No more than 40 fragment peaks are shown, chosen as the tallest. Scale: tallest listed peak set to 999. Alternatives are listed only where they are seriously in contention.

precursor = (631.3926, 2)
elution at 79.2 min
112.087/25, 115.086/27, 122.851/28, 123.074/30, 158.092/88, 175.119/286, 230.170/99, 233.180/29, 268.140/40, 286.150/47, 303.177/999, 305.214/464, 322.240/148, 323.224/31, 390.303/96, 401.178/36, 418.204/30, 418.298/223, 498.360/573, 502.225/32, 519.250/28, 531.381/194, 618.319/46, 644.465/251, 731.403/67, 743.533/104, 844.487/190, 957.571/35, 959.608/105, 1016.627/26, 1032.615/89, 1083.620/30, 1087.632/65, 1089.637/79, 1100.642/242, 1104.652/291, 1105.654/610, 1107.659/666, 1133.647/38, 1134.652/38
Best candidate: (tmtpro)-ILLVTDGAR - 0.99
Calculated monoisotopic mass: 1260.7726 Da; Error: -1.6 ppm; Intensity explained: 51%; Cleavages seen: 8 of 8; Protein match: Laminin subunit alpha-5 (LAMA5, O15230); Precursor neutral mass: 1260.771 Da
Assigned peaks: 175.119 -> y(1) | 303.177 -> y(3) | 418.204 -> y(4) | 519.250 -> y(5) | 618.319 -> y(6) | 731.403 -> y(7) | 844.487 -> y(8) | 418.298 -> b(1) | 531.381 -> b(2) | 644.465 -> b(3) | 743.533 -> b(4) | 959.608 -> b(6) | 1016.627 -> b(7) | 158.092 -> y(1)-NH3 | 286.150 -> y(3)-NH3 | 401.178 -> y(4)-NH3 | 502.225 -> y(5)-NH3 | 390.303 -> a(1) | 112.087 -> immonium R-NH3 | 305.214 -> whole tag

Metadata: The origin of the sample is Homo sapiens. Digested with trypsin. MS instrument: Orbitrap Exploris 480 | fragmentation: HCD.